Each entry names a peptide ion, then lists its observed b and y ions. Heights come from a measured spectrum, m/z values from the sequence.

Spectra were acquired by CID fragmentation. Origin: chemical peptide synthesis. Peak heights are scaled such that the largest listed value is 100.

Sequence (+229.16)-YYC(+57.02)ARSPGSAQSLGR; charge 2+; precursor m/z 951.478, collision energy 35
393.234 | 17 "b1+"
432.257 | 11 "y4+"
556.297 | 11 "b2+"
593.818 | 11 "y12++"
631.352 | 17 "y6+"
716.328 | 22 "b3+"
735.854 | 22 "b11++"
755.365 | 11 "y14++"
775.406 | 17 "y8+"
779.370 | 44 "b12++"
787.365 | 11 "b4+"
835.912 | 33 "b13++"
864.422 | 56 "b14++"
872.458 | 100 "y9+"
943.466 | 78 "b5+"
959.490 | 44 "y10+"
1030.498 | 28 "b6+"
1186.629 | 6 "y12+"
1271.604 | 6 "b9+"
1342.641 | 11 "b10+"
1470.700 | 17 "b11+"
1557.732 | 11 "b12+"
1727.837 | 39 "b14+"

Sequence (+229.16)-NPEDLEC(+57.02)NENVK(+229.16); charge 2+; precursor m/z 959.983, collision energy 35
344.213 | 32 "b1+"
376.276 | 26 "y1+"
441.266 | 2 "b2+"
475.344 | 9 "y2+"
570.308 | 13 "b3+"
589.387 | 18 "y3+"
685.335 | 100 "b4+"
718.430 | 8 "y4+"
788.380 | 10 "y11++"
798.419 | 13 "b5+"
832.473 | 9 "y5+"
927.462 | 23 "b6+"
992.503 | 24 "y6+"
1087.493 | 5 "b7+"
1121.546 | 17 "y7+"
1201.536 | 8 "b8+"
1234.630 | 67 "y8+"
1330.578 | 12 "b9+"
1349.657 | 11 "y9+"
1444.621 | 7 "b10+"
1478.699 | 2 "y10+"
1543.690 | 10 "b11+"
1575.752 | 36 "y11+"

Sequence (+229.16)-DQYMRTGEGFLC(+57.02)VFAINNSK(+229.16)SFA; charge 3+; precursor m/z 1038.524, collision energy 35
345.197 | 7 "b1+"
441.748 | 1 "y6++"
462.234 | 1 "b5++"
473.256 | 2 "b2+"
541.269 | 2 "b7++"
605.790 | 12 "b8++"
634.301 | 4 "b9++"
636.319 | 3 "b3+"
681.413 | 6 "y4+"
707.835 | 8 "b10++"
713.898 | 2 "y11++"
764.377 | 12 "b11++"
767.360 | 4 "b4+"
768.445 | 13 "y5+"
793.914 | 1 "y12++"
844.392 | 43 "b12++"
850.456 | 2 "y13++"
882.488 | 14 "y6+"
893.926 | 44 "b13++"
923.461 | 3 "b5+"
952.501 | 6 "y15++"
967.461 | 67 "b14++"
996.531 | 41 "y7+"
1002.979 | 100 "b15++"
1017.022 | 16 "y16++"
1024.508 | 3 "b6+"
1045.533 | 2 "y17++"
1059.521 | 18 "b16++"
1096.056 | 1 "y18++"
1109.615 | 17 "y8+"
1116.543 | 17 "b17++"
1174.107 | 10 "y19++"
1180.652 | 21 "y9+"
1210.572 | 3 "b8+"
1217.080 | 4 "b19++"
1239.627 | 4 "y20++"
1267.594 | 2 "b9+"
1321.159 | 3 "y21++"
1327.721 | 18 "y10+"
1385.188 | 15 "y22++"
1395.709 | 1 "b20++"
1414.662 | 2 "b10+"
1426.789 | 4 "y11+"
1527.746 | 5 "b11+"
1586.820 | 4 "y12+"
1699.904 | 1 "y13+"
1786.845 | 2 "b13+"
1903.994 | 3 "y15+"

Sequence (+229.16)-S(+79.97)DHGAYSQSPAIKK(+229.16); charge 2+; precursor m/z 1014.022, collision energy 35
376.276 | 64 "y1+"
504.371 | 43 "y2+"
544.337 | 2 "y8++"
578.237 | 2 "b8++"
617.455 | 29 "y3+"
625.869 | 2 "y9++"
649.254 | 3 "b3+"
661.388 | 4 "y10++"
670.279 | 5 "b10++"
688.492 | 1 "y4+"
689.898 | 4 "y11++"
705.798 | 9 "b11++"
706.276 | 1 "b4+"
758.428 | 100 "y12++"
762.340 | 4 "b12++"
777.313 | 1 "b5+"
785.545 | 6 "y5+"
815.941 | 2 "y13++"
826.388 | 97 "b13++"
872.577 | 6 "y6+"
940.376 | 25 "b6+"
1000.635 | 2 "y7+"
1027.408 | 1 "b7+"
1087.667 | 2 "y8+"
1250.731 | 5 "y9+"
1321.768 | 13 "y10+"
1378.789 | 2 "y11+"
1410.589 | 7 "b11+"
1523.673 | 7 "b12+"
1651.768 | 16 "b13+"

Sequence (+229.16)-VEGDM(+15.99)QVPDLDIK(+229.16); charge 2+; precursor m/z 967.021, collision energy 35
329.239 | 6 "b1+"
376.276 | 16 "y1+"
458.281 | 14 "b2+"
489.360 | 77 "y2+"
515.303 | 3 "b3+"
604.387 | 8 "y3+"
630.330 | 64 "b4+"
717.471 | 56 "y4+"
777.365 | 4 "b5+"
832.498 | 3 "y5+"
905.424 | 17 "b6+"
929.551 | 100 "y6+"
1004.492 | 45 "b7+"
1028.619 | 11 "y7+"
1101.545 | 1 "b8+"
1156.677 | 3 "y8+"
1216.572 | 29 "b9+"
1303.713 | 19 "y9+"
1329.656 | 4 "b10+"
1418.740 | 1 "y10+"
1444.683 | 30 "b11+"
1475.761 | 6 "y11+"
1557.767 | 5 "b12+"
1604.804 | 4 "y12+"

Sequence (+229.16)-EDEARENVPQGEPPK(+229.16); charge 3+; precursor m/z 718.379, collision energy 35
285.694 | 11 "y3++"
359.213 | 6 "b1+"
376.276 | 43 "y1+"
415.714 | 5 "b5++"
473.328 | 20 "y2+"
474.240 | 37 "b2+"
480.235 | 4 "b6++"
491.282 | 9 "y7++"
537.257 | 21 "b7++"
540.816 | 1 "y8++"
570.381 | 100 "y3+"
586.791 | 27 "b8++"
603.282 | 19 "b3+"
635.317 | 4 "b9++"
674.319 | 4 "b4+"
699.424 | 25 "y4+"
727.857 | 15 "b11++"
740.409 | 3 "y11++"
756.445 | 12 "y5+"
775.928 | 44 "y12++"
792.379 | 93 "b12++"
830.421 | 2 "b5+"
840.449 | 27 "y13++"
840.905 | 31 "b13++"
884.504 | 2 "y6+"
889.431 | 4 "b14++"
897.963 | 14 "y14++"
981.557 | 28 "y7+"
1073.506 | 2 "b7+"
1080.625 | 2 "y8+"
1172.574 | 16 "b8+"
1194.668 | 2 "y9+"
1583.750 | 11 "b12+"

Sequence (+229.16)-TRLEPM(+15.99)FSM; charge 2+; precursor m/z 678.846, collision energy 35
487.319 | 25 "b2+"
560.805 | 25 "b7++"
604.321 | 75 "b8++"
628.247 | 75 "y5+"
729.446 | 100 "b4+"

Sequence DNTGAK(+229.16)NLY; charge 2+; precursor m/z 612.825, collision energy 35
182.081 | 2 "y1+"
230.077 | 11 "b2+"
295.165 | 9 "y2+"
331.125 | 6 "b3+"
383.737 | 2 "y4++"
388.146 | 2 "b4+"
408.724 | 13 "b6++"
409.208 | 8 "y3+"
447.766 | 4 "y6++"
459.183 | 8 "b5+"
465.746 | 55 "b7++"
498.290 | 42 "y7++"
522.288 | 100 "b8++"
555.311 | 4 "y8++"
766.466 | 21 "y4+"
816.441 | 21 "b6+"
837.503 | 6 "y5+"
894.525 | 17 "y6+"
930.484 | 11 "b7+"
995.572 | 6 "y7+"

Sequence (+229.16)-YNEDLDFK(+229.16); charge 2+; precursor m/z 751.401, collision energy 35
376.276 | 14 "y1+"
393.234 | 9 "b1+"
507.276 | 6 "b2+"
523.344 | 100 "y2+"
636.319 | 17 "b3+"
638.371 | 9 "y3+"
864.430 | 5 "b5+"
866.482 | 11 "y5+"
979.457 | 64 "b6+"
995.525 | 6 "y6+"
1109.568 | 13 "y7+"
1126.525 | 5 "b7+"

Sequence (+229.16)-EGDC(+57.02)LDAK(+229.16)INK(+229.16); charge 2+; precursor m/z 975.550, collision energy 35
359.213 | 5 "b1+"
376.276 | 6 "y1+"
416.234 | 2 "b2+"
490.319 | 11 "y2+"
516.352 | 26 "y5++"
531.261 | 43 "b3+"
573.866 | 2 "y6++"
603.403 | 10 "y3+"
630.408 | 1 "y7++"
674.353 | 7 "b8++"
691.292 | 7 "b4+"
710.423 | 28 "y8++"
730.895 | 4 "b9++"
767.937 | 2 "y9++"
787.916 | 8 "b10++"
796.448 | 31 "y10++"
804.376 | 6 "b5+"
919.403 | 100 "b6+"
960.661 | 8 "y4+"
990.440 | 5 "b7+"
1031.698 | 99 "y5+"
1146.725 | 12 "y6+"
1259.809 | 4 "y7+"
1347.698 | 11 "b8+"
1419.839 | 32 "y8+"
1460.782 | 7 "b9+"
1574.825 | 5 "b10+"
1591.888 | 6 "y10+"

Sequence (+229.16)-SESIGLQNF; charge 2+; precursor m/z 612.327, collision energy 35
280.129 | 35 "y2+"
408.188 | 41 "y3+"
446.245 | 12 "b2+"
521.272 | 59 "y4+"
533.277 | 18 "b3+"
578.293 | 29 "y5+"
646.361 | 53 "b4+"
691.377 | 12 "y6+"
703.382 | 15 "b5+"
778.409 | 6 "y7+"
816.466 | 85 "b6+"
944.525 | 100 "b7+"
1058.568 | 6 "b8+"

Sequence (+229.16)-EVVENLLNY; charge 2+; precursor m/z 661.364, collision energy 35
296.124 | 37 "y2+"
409.208 | 13 "y3+"
522.292 | 4 "y4+"
557.350 | 21 "b3+"
636.335 | 7 "y5+"
686.392 | 13 "b4+"
765.378 | 4 "y6+"
800.435 | 30 "b5+"
864.446 | 1 "y7+"
913.519 | 67 "b6+"
1026.603 | 100 "b7+"
1140.646 | 4 "b8+"

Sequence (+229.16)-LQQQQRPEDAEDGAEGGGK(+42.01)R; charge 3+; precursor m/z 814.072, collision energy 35
343.254 | 3 "b1+"
471.313 | 3 "b2+"
506.298 | 6 "b6++"
516.289 | 9 "y5+"
599.371 | 2 "b3+"
619.346 | 9 "b8++"
645.331 | 1 "y6+"
676.860 | 76 "b9++"
712.378 | 3 "b10++"
716.369 | 2 "y7+"
727.430 | 4 "b4+"
773.390 | 65 "y8+"
776.899 | 18 "b11++"
793.364 | 3 "y15++"
834.413 | 100 "b12++"
855.489 | 3 "b5+"
862.924 | 2 "b13++"
888.417 | 8 "y9+"
898.442 | 4 "b14++"
921.422 | 1 "y17++"
962.964 | 8 "b15++"
991.474 | 1 "b16++"
1011.590 | 3 "b6+"
1017.460 | 1 "y10+"
1019.985 | 2 "b17++"
1048.496 | 2 "b18++"
1049.481 | 2 "y19++"
1088.497 | 19 "y11+"
1133.548 | 3 "b19++"
1203.524 | 2 "y12+"
1429.619 | 2 "y14+"